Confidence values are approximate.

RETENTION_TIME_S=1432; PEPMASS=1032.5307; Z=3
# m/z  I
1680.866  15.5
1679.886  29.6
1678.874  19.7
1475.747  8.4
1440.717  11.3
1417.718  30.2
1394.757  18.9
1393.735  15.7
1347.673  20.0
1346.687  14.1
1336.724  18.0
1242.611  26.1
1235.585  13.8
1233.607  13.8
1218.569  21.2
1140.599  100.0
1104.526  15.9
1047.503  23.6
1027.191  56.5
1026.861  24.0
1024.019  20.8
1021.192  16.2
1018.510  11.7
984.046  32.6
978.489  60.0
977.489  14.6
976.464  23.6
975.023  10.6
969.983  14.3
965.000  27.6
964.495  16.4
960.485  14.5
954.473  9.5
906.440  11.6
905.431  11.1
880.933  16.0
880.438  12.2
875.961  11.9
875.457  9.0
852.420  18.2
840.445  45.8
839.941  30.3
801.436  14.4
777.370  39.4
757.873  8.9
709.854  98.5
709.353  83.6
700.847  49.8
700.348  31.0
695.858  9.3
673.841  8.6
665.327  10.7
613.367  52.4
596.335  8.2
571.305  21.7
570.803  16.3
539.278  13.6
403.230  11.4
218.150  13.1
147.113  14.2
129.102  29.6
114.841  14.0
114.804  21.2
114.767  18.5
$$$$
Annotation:
| m/z | ion |
|---|---|
| 129.102 | y1-H2O |
| 147.113 | y1 |
| 218.150 | y2 |
| 403.230 | y4 |
| 570.803 | y11 2+ |
| 571.305 | y11 2+ isotope |
| 596.335 | y6-NH3 |
| 613.367 | y6 |
| 665.327 | b12-NH3 2+ |
| 673.841 | b12 2+ |
| 700.348 | b13-H2O 2+ |
| 700.847 | b13-NH3 2+ |
| 709.353 | b13 2+ |
| 709.854 | b13 2+ isotope |
| 757.873 | b14 2+ |
| 777.370 | b6 |
| 839.941 | y17 2+ |
| 840.445 | y17 2+ isotope |
| 875.457 | y18 2+ |
| 875.961 | y18 2+ isotope |
| 880.438 | b17 2+ |
| 880.933 | b17 2+ isotope |
| 905.431 | b7 |
| 906.440 | b7 isotope |
| 969.983 | b19-NH3 2+ |
| 976.464 | b8 |
| 978.489 | b19 2+ |
| 1018.510 | b20-NH3 2+ |
| 1026.861 | precursor-NH3 3+ |
| 1027.191 | precursor-NH3 3+ isotope |
| 1047.503 | b9 |
| 1104.526 | b10 |
| 1140.599 | y11 |
| 1218.569 | b11 |
| 1233.607 | b24-NH3 2+ |
| 1336.724 | y13 |
| 1393.735 | y14 |
| 1678.874 | y17 |
| 1679.886 | y17 isotope |
Putative peptide: FRINMDQAAGNKAPSTGPVPNQSTPLNAAK (99%)
PTMs: none
Molecular formula: C132H215N41O43S
Calculated monoisotopic mass: 3094.5618 Da
Matched intensity: 72%
Bond coverage: 16 of 29
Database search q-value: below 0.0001
Protein: Uncharacterized protein (Amuc_1731, B2UMJ3)
Position in protein: 31-60
Species: Akkermansia muciniphila
Neutral mass: 3094.570 Da
Order taken from the database: F1-D6, S15-T16, P18-V19, P20-T24, P25-L26, N27-A28

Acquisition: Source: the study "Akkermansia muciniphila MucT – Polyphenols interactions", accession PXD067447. The origin of the sample is Akkermansia muciniphila ATCC BAA-835. The sample: strain: MucT (ATCC BAA-835); material: cells; medium: basal medium; treatment: vehicle control; time: 21 h. Digestion enzyme: trypsin. The fragmentation method was HCD, and the measurements were made on Orbitrap Exploris 480.